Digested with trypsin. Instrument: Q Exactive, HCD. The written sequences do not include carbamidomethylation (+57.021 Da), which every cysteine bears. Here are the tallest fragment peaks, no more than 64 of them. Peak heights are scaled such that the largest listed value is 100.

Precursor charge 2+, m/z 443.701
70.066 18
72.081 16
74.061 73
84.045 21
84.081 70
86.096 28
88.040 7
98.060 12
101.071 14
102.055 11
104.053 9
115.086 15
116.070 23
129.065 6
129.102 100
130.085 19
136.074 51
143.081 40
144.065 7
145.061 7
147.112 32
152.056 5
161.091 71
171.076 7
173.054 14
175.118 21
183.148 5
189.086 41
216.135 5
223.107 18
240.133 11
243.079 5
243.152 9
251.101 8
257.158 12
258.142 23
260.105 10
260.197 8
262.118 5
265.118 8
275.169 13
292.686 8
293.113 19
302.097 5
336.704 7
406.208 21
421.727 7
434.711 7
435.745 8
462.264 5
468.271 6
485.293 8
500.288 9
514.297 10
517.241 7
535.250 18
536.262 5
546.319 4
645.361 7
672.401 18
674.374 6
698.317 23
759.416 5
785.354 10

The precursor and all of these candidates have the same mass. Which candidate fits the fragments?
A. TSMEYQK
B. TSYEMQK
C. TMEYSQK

B, which is TSYEMQK. Matched ions (b and y): 5 for A, 7 for B and 3 for C.

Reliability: 99%
Peak annotations: 147.112 y1 +K, 275.169 y2 +Q, 406.208 y3 +M, 535.250 y4 +E, 698.317 y5 +Y, 785.354 y6 +S, 189.086 b2 +TS, 129.102 y1-H2O, 130.085 y1-NH3, 257.158 y2-H2O, 258.142 y2-NH3, 517.241 y4-H2O, 171.076 b2-H2O, 74.061 a1, 161.091 a2, 84.045 E-H2O immonium, 84.081 K-NH3 immonium, 101.071 Q immonium, 102.055 E immonium, 104.053 M immonium, 136.074 Y immonium